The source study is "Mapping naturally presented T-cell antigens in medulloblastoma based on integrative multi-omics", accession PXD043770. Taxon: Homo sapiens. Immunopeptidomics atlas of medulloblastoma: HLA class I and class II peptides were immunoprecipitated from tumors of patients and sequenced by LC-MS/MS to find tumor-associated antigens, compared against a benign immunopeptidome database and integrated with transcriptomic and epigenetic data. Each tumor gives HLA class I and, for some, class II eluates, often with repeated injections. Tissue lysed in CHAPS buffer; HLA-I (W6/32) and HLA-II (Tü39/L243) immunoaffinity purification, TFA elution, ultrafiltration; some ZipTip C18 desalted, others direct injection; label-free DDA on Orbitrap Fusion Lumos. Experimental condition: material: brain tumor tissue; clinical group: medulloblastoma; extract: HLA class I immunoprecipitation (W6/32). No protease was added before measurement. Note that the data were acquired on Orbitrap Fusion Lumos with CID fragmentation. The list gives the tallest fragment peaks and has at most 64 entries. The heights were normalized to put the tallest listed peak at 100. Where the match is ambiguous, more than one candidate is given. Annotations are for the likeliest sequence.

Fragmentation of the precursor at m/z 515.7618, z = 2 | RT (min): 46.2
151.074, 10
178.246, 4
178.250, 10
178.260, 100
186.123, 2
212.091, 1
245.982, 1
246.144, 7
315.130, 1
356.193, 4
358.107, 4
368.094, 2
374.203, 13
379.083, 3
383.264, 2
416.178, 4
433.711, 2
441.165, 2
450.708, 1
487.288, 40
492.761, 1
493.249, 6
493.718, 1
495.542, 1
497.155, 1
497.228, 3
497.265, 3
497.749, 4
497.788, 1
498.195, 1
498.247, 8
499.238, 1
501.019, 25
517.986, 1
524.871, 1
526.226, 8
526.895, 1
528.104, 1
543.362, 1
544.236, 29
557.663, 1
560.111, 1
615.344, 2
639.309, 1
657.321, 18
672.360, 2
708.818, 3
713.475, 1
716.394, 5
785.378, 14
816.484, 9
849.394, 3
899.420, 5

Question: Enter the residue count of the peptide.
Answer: 9 residues long.

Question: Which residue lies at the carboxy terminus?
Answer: Leucine or isoleucine [L/I].

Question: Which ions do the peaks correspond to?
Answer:
m/z 246.14: y2
m/z 374.20: y3
m/z 487.29: y4
m/z 615.34: y5
m/z 716.39: y6
m/z 315.13: b3
m/z 416.18: b4
m/z 544.24: b5
m/z 657.32: b6
m/z 785.38: b7
m/z 899.42: b8
m/z 356.19: y3-H2O
m/z 526.23: b5-H2O
m/z 639.31: b6-H2O

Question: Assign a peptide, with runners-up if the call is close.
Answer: DAQTQIQNI (near certain, 99%)

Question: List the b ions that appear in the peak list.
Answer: b3, b4, b5, b6, b7 and b8.

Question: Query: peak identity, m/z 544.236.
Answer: m/z 544.236 is b5: the first 5 residues (DAQTQ), charge 1+.